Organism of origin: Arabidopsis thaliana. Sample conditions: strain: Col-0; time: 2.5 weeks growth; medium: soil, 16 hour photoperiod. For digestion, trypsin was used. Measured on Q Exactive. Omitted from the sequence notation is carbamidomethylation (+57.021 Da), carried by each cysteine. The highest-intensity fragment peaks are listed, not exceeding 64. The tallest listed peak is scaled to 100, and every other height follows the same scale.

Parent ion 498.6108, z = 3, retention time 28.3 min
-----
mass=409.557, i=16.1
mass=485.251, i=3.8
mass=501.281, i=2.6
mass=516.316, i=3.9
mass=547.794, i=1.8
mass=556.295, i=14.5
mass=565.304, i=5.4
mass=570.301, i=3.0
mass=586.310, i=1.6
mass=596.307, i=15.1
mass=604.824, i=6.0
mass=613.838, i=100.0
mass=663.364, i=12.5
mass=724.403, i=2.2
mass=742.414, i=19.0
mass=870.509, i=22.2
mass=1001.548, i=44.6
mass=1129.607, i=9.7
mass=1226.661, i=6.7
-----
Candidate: APVPQMKEPEVIR (confident)
PTMs: none
Chemical formula: C66H112N18O19S
Theoretical neutral mass: 1492.8072 Da
Mass error: +2.3 ppm
Explained intensity: 91%
Cleavages seen: 7 of 12
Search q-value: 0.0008
Order not fixed by the main ion series: A1-P2, E8-P9, E10-R13
Peak annotations: 516.316 (y(4)) | 742.414 (y(6)) | 870.509 (y(7)) | 1001.548 (y(8)) | 501.281 (y(8)^2) | 1129.607 (y(9)) | 565.304 (y(9)^2) | 1226.661 (y(10)) | 613.838 (y(10)^2) | 409.557 (y(10)^3) | 663.364 (y(11)^2) | 724.403 (y(6)-H2O) | 556.295 (y(9)-H2O^2) | 604.824 (y(10)-H2O^2)